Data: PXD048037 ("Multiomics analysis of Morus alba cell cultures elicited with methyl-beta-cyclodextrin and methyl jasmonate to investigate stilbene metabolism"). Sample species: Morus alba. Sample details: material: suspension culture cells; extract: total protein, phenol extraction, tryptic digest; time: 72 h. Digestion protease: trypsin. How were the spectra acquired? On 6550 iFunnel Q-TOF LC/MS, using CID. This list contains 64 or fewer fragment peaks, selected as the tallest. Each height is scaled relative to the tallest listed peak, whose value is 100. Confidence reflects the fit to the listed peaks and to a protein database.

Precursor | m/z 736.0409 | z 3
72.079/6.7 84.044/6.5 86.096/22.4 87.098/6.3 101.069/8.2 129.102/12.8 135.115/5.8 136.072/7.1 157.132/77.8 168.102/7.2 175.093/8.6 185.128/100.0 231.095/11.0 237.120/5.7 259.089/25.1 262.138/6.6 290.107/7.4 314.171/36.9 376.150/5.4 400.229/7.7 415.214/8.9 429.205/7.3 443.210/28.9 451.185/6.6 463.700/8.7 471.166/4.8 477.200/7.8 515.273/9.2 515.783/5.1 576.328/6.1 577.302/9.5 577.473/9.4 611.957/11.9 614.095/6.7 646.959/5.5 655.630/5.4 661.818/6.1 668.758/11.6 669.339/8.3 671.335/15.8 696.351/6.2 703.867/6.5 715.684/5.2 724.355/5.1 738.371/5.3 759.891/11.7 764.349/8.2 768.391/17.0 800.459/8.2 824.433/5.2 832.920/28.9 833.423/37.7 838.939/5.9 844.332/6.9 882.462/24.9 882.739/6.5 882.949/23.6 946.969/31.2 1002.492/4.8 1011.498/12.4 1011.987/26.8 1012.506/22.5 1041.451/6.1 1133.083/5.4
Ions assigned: 400.229 y7(2+), 515.273 y9(2+) +MV, 703.867 y12(2+) +TYI, 832.920 y14(2+) +EE, 882.462 y15(2+) +V, 946.969 y16(2+) +E, 1011.498 y17(2+) +E, 185.128 b2 +AL, 314.171 b3 +E, 443.210 b4 +E, 671.335 b6 +VE, 768.391 b13(2+), 1012.506 y9-NH3, 759.891 y13-NH3(2+), 1002.492 y17-H2O(2+), 157.132 a2, 72.079 immonium V, 84.044 immonium E-H2O, 86.096 immonium L/I, 101.069 immonium Q, 833.423 y14(2+) isotope
Putative peptide: ALEEVEETYIMVKPDGVQR
Certainty: 99%
Other candidates: -
Modified residues: none | Calculated monoisotopic mass: 2205.0987 Da | Mass error: +1.0 ppm | Bonds covered: 9 of 18 | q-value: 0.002 | Precursor neutral mass: 2205.101 Da | Cleavage: one end was not made by the enzyme | Residues whose order the peaks leave open: A1-L2, T8-I10, M11-V12, P14-R19